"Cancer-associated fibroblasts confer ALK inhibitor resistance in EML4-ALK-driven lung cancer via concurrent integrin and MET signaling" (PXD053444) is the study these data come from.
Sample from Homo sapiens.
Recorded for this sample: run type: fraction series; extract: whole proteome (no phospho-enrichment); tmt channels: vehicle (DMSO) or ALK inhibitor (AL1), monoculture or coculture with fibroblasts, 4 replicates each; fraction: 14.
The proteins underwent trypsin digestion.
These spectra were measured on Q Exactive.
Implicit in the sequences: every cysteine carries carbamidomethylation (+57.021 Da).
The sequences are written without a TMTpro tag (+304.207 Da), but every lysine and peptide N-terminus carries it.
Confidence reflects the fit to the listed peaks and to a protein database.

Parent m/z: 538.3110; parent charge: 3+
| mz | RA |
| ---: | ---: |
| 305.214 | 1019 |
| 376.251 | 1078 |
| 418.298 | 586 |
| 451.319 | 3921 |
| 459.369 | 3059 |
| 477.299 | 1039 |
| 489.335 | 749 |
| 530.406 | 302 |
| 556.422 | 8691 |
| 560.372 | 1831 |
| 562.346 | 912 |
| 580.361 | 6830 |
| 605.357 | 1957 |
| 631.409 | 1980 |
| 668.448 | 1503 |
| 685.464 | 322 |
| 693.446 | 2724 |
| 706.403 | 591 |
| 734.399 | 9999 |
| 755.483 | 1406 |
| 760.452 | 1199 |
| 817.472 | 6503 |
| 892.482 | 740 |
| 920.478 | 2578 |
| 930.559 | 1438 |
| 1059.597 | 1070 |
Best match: ATQEWLEK
Conf.: confident, 99%
Molecular formula: C61[13C]14H119N13[15N]4O21
Mass error: -0.4 ppm
Intensity explained: 52%
Backbone bonds with an ion: 7 of 7
Observed mass: 1611.911 Da
Fragment ions:
| m/z | ion |
|---|---|
| 451.32 | y1 |
| 580.36 | y2 |
| 693.45 | y3 |
| 376.25 | b1 |
| 477.30 | b2 |
| 605.36 | b3 |
| 734.40 | b4 |
| 920.48 | b5 |
| 562.35 | y2-H2O |
| 706.40 | a4 |
| 892.48 | a5 |
| 305.21 | tag ion |